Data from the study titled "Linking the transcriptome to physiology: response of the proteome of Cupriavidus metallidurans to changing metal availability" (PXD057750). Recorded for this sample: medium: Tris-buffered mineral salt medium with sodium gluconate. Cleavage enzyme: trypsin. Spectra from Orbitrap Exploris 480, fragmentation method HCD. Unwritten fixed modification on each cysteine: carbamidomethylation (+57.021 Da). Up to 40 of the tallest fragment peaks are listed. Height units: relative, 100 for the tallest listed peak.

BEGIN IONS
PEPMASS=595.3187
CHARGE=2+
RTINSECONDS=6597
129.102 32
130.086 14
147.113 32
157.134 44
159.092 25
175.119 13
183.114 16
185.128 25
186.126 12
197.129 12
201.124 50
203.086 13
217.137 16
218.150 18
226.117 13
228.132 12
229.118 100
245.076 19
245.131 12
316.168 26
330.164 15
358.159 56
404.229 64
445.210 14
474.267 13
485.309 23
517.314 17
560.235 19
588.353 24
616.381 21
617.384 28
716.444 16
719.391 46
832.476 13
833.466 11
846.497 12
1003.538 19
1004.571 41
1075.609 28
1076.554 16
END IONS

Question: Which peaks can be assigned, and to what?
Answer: 147.11 = y1 | 218.15 = y2 | 404.23 = y3 | 517.31 = y4 | 588.35 = y5 | 719.39 = y6 | 832.48 = y7 | 1076.55 = y9 | 229.12 = b2 | 358.16 = b3 | 129.10 = y1-H2O | 130.09 = y1-NH3 | 201.12 = a2 | 330.16 = a3 | 157.13 = int(AI-CO) | 185.13 = int(AI) | 203.09 = int(MA) | 217.14 = int(IM-CO) | 245.08 = int(DE) | 245.13 = int(IM) | 316.17 = int(IMA) | 445.21 = int(EIMA) | 159.09 = immonium W

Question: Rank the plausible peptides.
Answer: IDEIMAIWAK [0.99]

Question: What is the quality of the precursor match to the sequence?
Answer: The error is +1.3 ppm, given a calculated m/z of 595.3179.